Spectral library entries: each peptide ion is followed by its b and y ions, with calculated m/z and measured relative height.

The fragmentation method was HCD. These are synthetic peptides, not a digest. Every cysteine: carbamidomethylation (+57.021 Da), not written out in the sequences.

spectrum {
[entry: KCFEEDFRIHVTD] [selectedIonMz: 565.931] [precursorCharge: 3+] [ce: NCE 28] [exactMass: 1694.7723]
Peak      mass      height    Annotation
=======================================
1         134.0448  25        y1
2         235.0925  82        y2
3         289.1329  7         b2
4         334.1609  9         y3
5         444.2403  74        y7++
6         613.2872  8         b9++
7         681.8166  100       b10++
8         704.3306  14        y11++
9         731.3508  55        b11++
10        740.4050  4         y6
11        784.3459  24        y12++
12        809.3134  36        b6
}

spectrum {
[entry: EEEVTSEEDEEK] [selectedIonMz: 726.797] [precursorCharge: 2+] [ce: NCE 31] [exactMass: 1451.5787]
Peak      mass      height    Annotation
=======================================
1         147.1128  4         y1
2         259.0925  23        b2
3         276.1554  8         y2
4         388.1351  20        b3
5         405.1980  7         y3
6         483.6985  1         y8++
7         487.2035  2         b4
8         520.2249  12        y4
9         588.2512  1         b5
10        649.2675  14        y5
11        778.3101  16        y6
12        865.3422  53        y7
13        966.3898  100       y8
14        1065.4583 25        y9
15        1194.5009 18        y10
}

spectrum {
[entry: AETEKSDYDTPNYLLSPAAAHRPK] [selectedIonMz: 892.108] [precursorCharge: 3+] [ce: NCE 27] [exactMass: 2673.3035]
Peak      mass      height    Annotation
=======================================
1         147.1128  3         y1
2         201.0870  9         b2
3         244.1656  13        y2
4         302.1347  7         b3
5         400.2667  8         y3
6         424.2485  33        y8++
7         431.1772  6         b4
8         467.7645  35        y9++
9         524.3065  8         y10++
10        537.3256  7         y4
11        608.3627  12        y5
12        646.3043  5         b6
13        662.3802  5         y12++
14        676.2861  16        b12++
15        679.3998  5         y6
16        719.4017  7         y13++
17        750.4370  6         y7
18        757.8177  40        b13++
19        761.3312  9         b7
20        767.9281  20        y14++
21        814.3597  12        b14++
22        818.4519  17        y15++
23        847.4897  100       y8
24        870.9018  6         b15++
25        934.5217  76        y9
26        957.4971  4         y17++
27        1015.0105 6         y18++
28        1039.4215 13        b9
29        1047.6058 57        y10
30        1058.5265 29        y19++
31        1122.5740 8         y20++
32        1140.4691 44        b10
33        1160.6898 21        y11
34        1187.0953 5         y21++
35        1216.0798 8         b22++
36        1351.5648 19        b12
37        1514.6282 10        b13
38        1627.7123 4         b14
39        1740.7963 4         b15
}